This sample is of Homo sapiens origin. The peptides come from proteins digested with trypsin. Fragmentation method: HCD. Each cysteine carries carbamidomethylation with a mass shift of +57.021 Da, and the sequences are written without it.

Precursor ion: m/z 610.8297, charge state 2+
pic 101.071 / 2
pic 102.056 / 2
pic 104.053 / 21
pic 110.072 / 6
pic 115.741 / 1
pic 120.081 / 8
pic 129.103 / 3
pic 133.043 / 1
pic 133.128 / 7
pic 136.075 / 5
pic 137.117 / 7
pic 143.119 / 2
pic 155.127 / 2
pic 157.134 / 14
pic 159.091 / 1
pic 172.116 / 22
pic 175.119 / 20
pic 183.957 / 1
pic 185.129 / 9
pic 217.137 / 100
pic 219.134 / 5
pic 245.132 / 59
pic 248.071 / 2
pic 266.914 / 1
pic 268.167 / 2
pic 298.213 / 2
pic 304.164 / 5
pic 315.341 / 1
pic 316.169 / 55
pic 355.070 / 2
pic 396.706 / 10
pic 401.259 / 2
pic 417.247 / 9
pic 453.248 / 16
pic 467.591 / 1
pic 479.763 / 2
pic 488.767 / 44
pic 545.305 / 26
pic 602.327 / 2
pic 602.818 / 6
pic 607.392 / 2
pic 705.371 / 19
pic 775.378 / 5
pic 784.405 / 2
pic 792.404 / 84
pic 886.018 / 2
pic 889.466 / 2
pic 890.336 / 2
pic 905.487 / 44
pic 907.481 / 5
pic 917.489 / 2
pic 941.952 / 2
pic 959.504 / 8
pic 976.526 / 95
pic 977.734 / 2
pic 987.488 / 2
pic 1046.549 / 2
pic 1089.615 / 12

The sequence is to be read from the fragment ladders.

The precursor ion at m/z 610.8297 carries charge 2+, so its neutral mass is 1219.645 Da.

The y ions, taken from the C-terminus, build up from water plus a proton (19.018):
y1 175.119: +156.101 = R
y2 304.164: +129.045 = E
y3 417.247: +113.083 = L/I
y5 705.371: +288.124 = perhaps C(+57.02) + K (order unknown)
y6 792.404: +87.033 = S
y7 905.487: +113.083 = L/I
y8 976.526: +71.039 = A
y9 1089.615: +113.089 = L/I
The last y ion falls 131.04 short of MH+, which corresponds to M

Here is the b series, read from the N-terminus and starting from a proton (1.007):
b2 245.132: +244.125 = perhaps F + P, or L/I + M (order unknown)
b3 316.169: +71.037 = A
b(n) 917.489: +601.320 = a stretch that the mass alone does not identify
b(n) 1046.549: +129.060 = E
Last b ion to MH+ minus water: 156.09 = R

The steps fix MLALS[288.124 Da]LER, where a mass stands for residues that they leave open. Mass does not tell L from I, so L stands for either.

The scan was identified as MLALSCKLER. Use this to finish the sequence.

C[+57.0215]K accounts for the 288.124 gap (calc. 288.126).
Calculated mass 1219.642 Da; observed 1219.645 Da.

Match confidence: 0.99
Annotated peaks:
ion	m/z
imm(E)	102.056
imm(M)	104.053
imm(C(cam))	133.043
internal-LA-CO	157.134
y_1	175.119
internal-LA	185.129
a_2	217.137
b_2	245.132
internal-SC	248.071
internal-LAL	298.213
y_2	304.164
b_3	316.169
y_6(2+)	396.706
y_3	417.247
y_7(2+)	453.248
y_8-H2O(2+)	479.763
y_8(2+)	488.767
y_9(2+)	545.305
y_5	705.371
y_6-NH3	775.378
y_6	792.404
y_7	905.487
b_8	917.489
y_8-NH3	959.504
y_8	976.526
b_9	1046.549
y_9	1089.615